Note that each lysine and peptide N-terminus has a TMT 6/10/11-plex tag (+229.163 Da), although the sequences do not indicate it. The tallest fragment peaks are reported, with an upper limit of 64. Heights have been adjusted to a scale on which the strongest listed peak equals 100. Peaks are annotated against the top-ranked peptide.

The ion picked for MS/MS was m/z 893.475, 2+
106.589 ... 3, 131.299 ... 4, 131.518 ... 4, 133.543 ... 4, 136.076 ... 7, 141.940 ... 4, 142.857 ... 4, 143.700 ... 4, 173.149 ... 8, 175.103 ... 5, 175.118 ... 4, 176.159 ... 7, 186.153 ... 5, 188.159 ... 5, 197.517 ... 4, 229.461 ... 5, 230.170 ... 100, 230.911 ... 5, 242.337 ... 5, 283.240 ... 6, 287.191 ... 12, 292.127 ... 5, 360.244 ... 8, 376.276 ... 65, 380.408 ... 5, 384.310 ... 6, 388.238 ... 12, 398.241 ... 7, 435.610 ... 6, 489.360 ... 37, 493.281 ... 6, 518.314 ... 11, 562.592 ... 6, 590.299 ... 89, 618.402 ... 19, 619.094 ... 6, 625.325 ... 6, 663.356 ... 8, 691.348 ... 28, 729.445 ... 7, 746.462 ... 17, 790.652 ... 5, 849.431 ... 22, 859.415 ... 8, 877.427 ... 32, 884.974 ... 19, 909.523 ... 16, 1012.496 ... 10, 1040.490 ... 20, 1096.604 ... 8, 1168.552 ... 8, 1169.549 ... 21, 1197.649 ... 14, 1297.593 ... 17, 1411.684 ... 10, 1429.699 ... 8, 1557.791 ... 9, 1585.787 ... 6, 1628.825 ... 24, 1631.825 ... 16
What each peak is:
tag ion	230.170
b4	590.299
y1	376.276
y2	489.360
b6	877.427
b5	691.348
a6	849.431
b7	1040.490
y3	618.402
b9	1297.593
y4	746.462
y5	909.523
b1	287.191
b2	388.238
a7	1012.496
b8	1168.552
a5	663.356
b6-H2O	859.415
a2	360.244
imm. Y	136.076
int(YQ)	292.127
Proposed peptide: GTSDTWYQELK
Est. probability: 99%
Other candidates: nothing close
Modifications: only the fixed ones
Formula: C75[13C]8H126N16[15N]2O25
Calculated monoisotopic mass: 1784.9351 Da
Measured neutral mass: 1784.935 Da
Residues whose order the peaks leave open: S3-D4

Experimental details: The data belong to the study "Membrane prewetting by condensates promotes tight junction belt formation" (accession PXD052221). In terms of species, the sample is from Canis lupus familiaris. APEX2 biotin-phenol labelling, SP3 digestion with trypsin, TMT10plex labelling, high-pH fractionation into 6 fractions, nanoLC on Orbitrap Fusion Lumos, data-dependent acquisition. The sample: strain: MDCK-II. The proteins underwent trypsin digestion. The mass spectrometer used for acquisition was Orbitrap Fusion Lumos.